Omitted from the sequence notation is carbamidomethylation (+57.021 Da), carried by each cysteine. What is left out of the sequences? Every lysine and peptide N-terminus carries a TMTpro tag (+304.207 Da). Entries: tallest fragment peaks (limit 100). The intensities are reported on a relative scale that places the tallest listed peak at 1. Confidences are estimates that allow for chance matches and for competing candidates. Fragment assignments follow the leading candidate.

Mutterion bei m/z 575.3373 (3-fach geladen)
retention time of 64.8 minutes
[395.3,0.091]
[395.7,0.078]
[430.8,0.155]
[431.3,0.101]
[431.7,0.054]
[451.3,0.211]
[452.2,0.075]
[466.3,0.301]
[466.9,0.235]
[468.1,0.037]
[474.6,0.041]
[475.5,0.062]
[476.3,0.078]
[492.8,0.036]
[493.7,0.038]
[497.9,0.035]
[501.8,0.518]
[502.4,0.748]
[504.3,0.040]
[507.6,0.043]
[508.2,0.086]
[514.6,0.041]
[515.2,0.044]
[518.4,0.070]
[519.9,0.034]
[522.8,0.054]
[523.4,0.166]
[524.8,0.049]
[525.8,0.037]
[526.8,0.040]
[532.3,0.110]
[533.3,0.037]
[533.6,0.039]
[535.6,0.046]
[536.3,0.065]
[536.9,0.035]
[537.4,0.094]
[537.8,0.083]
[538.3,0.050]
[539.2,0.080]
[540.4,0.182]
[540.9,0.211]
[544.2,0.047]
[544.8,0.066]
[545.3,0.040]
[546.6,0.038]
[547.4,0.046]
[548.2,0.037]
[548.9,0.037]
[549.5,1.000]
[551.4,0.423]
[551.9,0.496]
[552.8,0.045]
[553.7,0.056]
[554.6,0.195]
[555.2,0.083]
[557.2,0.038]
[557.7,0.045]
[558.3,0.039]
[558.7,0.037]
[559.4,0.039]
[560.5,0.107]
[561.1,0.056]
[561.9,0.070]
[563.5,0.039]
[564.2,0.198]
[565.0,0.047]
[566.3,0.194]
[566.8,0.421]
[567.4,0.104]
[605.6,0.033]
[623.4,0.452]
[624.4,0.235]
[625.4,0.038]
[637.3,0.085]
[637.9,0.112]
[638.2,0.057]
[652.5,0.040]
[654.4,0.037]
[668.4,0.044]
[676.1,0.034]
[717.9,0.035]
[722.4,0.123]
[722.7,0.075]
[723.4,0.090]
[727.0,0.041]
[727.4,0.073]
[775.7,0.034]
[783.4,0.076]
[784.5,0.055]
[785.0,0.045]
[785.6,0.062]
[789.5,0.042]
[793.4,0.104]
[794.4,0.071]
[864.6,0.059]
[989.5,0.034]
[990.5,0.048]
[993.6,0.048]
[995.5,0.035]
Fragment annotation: 451.3 y1 +K | 566.3 y2 +D | 623.4 y3 +G | 722.4 y4 +V | 793.4 y5 +A | 864.6 y6 +A | 539.2 b2 +SF | 789.5 b4 +LH | 395.3 b4^2 | 430.8 b5^2 +A | 466.3 b6^2 +A | 501.8 b7^2 +A | 551.4 b8^2 +V | 637.3 b10^2 +GD | 452.2 y1 M+1
Rank 1: SFLHAAAVGDK, probability 0.99
Chemical formula: C66[13C]14H128N16[15N]4O21
Intensity explained: 27%
Cleavages seen: 8 of 10
Protein: TraD/TraG TraM recognition site domain-containing protein (KY5_3841, A0A291QAX2)
Observed mass: 1722.990 Da
Order taken from the database: S1-F2, L3-H4

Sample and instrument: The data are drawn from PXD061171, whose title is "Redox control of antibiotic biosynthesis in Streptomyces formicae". The sample under study is from Streptomyces formicae. Proteolytic enzyme: trypsin. Fragmentation: CID; instrument: Orbitrap Eclipse. Fragments were measured at unit resolution, so match them within 0.5 m/z.